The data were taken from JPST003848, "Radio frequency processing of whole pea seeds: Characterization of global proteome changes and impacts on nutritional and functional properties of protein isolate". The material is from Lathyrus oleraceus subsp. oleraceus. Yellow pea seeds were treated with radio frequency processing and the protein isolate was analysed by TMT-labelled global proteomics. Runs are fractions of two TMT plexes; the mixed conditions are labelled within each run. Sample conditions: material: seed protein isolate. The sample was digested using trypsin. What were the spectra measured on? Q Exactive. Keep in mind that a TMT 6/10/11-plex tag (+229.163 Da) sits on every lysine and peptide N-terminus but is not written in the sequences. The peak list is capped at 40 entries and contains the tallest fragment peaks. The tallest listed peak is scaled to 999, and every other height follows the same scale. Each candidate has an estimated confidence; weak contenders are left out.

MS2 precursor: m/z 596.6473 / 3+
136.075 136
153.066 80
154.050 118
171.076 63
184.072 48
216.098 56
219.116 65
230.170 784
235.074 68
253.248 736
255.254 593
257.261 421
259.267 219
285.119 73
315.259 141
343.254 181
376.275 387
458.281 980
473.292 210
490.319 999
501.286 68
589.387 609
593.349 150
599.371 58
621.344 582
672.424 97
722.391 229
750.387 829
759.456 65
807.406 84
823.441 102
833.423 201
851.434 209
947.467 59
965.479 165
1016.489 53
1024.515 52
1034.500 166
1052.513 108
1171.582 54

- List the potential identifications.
  * IDYETNSM(ox)VNK | 99%

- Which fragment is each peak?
  490.319 is y2+, 458.281 is b2+, 750.387 is b4+, 230.170 is cleaved tag, 589.387 is y3+, 621.344 is b3+, 376.275 is y1+, 722.391 is a4+, 473.292 is y2-NH3+, 851.434 is b5+, 833.423 is b5-H2O+, 343.254 is b1+, 1034.500 is b7-H2O+, 965.479 is b6+, 593.349 is a3+, 315.259 is a1+, 136.075 is imm. Y, 1052.513 is b7+, 823.441 is a5+, 672.424 is y4-CH4SO+, 235.074 is internal SM(ox), 759.456 is y5-CH4SO+, 947.467 is b6-H2O+, 216.098 is internal TN, 1024.515 is a7+

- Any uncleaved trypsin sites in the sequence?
  It has none.

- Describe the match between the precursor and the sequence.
  The theoretical m/z is 596.6465, which gives an error of +1.3 ppm.